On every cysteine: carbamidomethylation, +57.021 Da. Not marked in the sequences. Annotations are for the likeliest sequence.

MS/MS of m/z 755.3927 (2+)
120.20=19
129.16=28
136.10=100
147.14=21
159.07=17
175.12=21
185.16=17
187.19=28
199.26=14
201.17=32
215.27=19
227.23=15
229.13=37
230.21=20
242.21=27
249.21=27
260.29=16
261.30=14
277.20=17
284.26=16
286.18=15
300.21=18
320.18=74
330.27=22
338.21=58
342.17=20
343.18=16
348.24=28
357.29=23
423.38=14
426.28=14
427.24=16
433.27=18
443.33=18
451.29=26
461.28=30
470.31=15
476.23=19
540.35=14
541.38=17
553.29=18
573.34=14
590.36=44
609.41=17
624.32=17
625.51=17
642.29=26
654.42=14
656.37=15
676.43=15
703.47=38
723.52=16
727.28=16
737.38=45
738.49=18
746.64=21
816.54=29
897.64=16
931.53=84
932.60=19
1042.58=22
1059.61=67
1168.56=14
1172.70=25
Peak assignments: {"y2+": 260.29, "y4+": 476.23, "y5+": 590.36, "y6+": 703.47, "y7+": 816.54, "y8+": 931.53, "y9+": 1059.61, "y10+": 1172.70, "b2+": 175.12, "b3+": 338.21, "b4+": 451.29, "y1-H2O+": 129.16, "y2-H2O+": 242.21, "y5-NH3+": 573.34, "y9-NH3+": 1042.58, "b3-H2O+": 320.18, "b4-H2O+": 433.27, "b6-H2O+": 676.43, "y1+ or a2+": 147.14, "p-H2O++": 746.64, "imm(Y)": 136.10, "y8+ M+1": 932.60}
Peptide candidates:
1. SSYLQDIINSEIK (firm)
Mods: none
Molecular formula: C66H108N16O24
Theoretical neutral mass: 1508.7722 Da
Precursor mass error: -0.9 ppm
Matched intensity: 49%
Backbone bonds with an ion: 9 of 12
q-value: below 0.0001
Neutral mass: 1508.771 Da

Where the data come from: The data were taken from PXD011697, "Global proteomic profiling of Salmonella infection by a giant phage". Taxon: Salmonella phage SPN3US. Proteolysis was carried out with trypsin. Measurements were performed with Orbitrap Fusion Lumos as the instrument. Fragment m/z values are accurate only to about 0.5.